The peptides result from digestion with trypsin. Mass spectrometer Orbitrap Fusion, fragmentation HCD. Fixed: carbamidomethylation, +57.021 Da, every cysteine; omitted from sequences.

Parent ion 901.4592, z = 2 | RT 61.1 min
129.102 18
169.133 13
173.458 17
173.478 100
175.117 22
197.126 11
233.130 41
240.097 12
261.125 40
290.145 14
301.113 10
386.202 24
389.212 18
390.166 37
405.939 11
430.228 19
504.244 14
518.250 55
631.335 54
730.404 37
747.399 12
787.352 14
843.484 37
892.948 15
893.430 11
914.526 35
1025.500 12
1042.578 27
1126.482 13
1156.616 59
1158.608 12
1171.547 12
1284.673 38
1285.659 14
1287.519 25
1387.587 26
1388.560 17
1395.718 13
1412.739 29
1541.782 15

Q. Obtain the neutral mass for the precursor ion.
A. Mass (neutral) 1800.904 Da, computed as (m/z − 1.00728) × 2.

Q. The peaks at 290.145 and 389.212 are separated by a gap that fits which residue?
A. A residue mass of 99.068, that of valine (V), matches the observed gap of 99.067.

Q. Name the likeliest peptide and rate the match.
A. M(+15.99)LEQQNQALVIEVDR
Chance of being right: 99%

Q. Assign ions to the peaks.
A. y(1) (175.12), y(2) (290.15), y(3) (389.21), y(4) (518.25), y(5) (631.34), y(6) (730.40), y(7) (843.48), y(8) (914.53), y(9) (1042.58), y(10) (1156.62), y(12) (1412.74), y(13) (1541.78), b(2) (261.13), b(3) (390.17), y(12)-NH3 (1395.72), b(2)-CH4SO (197.13), a(2) (233.13), prec-NH3²⁺ (892.95)

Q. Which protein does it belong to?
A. Desmin (H4Q32_011882, A0ABQ8MKH9), residues 129 to 143 (other genes whose proteins hold it: 1).

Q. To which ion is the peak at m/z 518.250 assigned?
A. m/z: 518.250 | Ion: y(4) | Description: the last 4 residues (EVDR), charge 1+

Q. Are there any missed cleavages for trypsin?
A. Zero.

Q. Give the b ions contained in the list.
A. b2 and b3.